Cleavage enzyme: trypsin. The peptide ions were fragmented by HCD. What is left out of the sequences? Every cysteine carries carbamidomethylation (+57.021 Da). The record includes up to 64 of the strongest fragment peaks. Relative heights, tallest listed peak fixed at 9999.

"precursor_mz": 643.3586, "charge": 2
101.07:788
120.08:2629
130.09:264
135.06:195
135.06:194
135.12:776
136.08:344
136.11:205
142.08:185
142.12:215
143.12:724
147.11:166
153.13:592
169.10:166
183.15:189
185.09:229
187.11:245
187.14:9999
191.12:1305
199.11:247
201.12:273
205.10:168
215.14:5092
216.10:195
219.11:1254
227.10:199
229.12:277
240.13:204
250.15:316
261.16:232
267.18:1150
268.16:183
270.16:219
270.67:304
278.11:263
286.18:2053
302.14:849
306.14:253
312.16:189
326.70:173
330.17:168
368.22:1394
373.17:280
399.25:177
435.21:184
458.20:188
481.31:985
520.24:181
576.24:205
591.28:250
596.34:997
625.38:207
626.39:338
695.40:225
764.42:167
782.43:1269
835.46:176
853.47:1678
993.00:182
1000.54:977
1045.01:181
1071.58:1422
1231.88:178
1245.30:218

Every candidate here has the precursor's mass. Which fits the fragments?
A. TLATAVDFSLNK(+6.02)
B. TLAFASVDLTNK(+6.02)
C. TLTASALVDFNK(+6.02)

The answer is B. Per candidate, the matched b and y ions number 6 for A, 12 for B and 4 for C.

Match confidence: 99%
Marked peaks:
mz,ion
120.08,F immonium
135.12,y1-H2O
136.11,y1-NH3
153.13,y1
169.10,SV-H2O internal
187.11,SV internal
187.14,a2
191.12,AF-CO internal
201.12,DL-CO internal
215.14,b2
216.10,TN internal
219.11,AF internal
229.12,DL internal
250.15,y2-NH3
267.18,y2
268.16,b3-H2O
286.18,b3
302.14,SVD internal
306.14,FAS internal
312.16,DLT-H2O internal
330.17,DLT internal
368.22,y3
373.17,ASVD internal
481.31,y4
596.34,y5
695.40,y6
782.43,y7
835.46,y8-H2O
853.47,y8
1000.54,y9
1071.58,y10